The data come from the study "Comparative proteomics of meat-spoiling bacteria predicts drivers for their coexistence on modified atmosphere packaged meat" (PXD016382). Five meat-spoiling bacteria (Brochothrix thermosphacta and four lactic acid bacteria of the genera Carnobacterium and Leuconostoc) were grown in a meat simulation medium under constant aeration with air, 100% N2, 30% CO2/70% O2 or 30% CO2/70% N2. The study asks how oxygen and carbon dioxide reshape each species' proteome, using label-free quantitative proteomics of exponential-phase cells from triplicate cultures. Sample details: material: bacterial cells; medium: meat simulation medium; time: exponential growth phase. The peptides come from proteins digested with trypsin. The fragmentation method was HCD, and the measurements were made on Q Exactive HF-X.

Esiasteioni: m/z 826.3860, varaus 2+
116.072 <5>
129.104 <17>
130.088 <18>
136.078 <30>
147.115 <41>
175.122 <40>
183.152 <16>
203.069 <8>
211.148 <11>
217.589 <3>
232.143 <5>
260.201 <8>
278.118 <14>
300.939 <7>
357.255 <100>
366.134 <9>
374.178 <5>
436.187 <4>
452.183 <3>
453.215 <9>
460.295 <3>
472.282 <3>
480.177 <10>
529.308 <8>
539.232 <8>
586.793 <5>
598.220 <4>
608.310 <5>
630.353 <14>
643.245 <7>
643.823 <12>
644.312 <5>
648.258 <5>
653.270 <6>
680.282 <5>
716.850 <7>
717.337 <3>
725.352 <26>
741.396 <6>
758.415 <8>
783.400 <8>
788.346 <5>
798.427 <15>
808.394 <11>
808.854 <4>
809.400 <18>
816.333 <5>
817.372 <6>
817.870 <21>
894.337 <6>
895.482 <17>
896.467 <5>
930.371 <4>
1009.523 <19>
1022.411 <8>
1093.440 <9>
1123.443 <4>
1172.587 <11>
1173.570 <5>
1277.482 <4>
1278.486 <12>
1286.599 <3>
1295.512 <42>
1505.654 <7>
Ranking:
1. SDYNYNHQTGDPIK 99%
Modifications: none
Calculated mass: 1650.7274 Da
Intensity explained: 69%
Taxon: Brochothrix thermosphacta
Precursor neutral mass: 1650.757 Da
Fragment matches: {"129.104": "y1-H2O", "130.088": "y1-NH3", "136.078": "Imm-Y", "147.115": "y1", "183.152": "int(PI-CO)", "203.069": "b2", "211.148": "int(PI)", "260.201": "y2", "278.118": "int(YN)", "357.255": "y3", "366.134": "b3", "452.183": "a4", "472.282": "y4", "480.177": "b4", "529.308": "y5", "586.793": "y10^2+", "630.353": "y6", "643.245": "b5", "643.823": "y11^2+", "648.258": "b11^2+", "725.352": "y12^2+", "741.396": "y7-NH3", "758.415": "y7", "817.372": "precursor-H2O^2+", "817.870": "precursor-NH3^2+", "895.482": "y8", "1009.523": "y9", "1022.411": "b8", "1172.587": "y10", "1278.486": "b11-NH3", "1295.512": "b11", "1505.654": "b13"}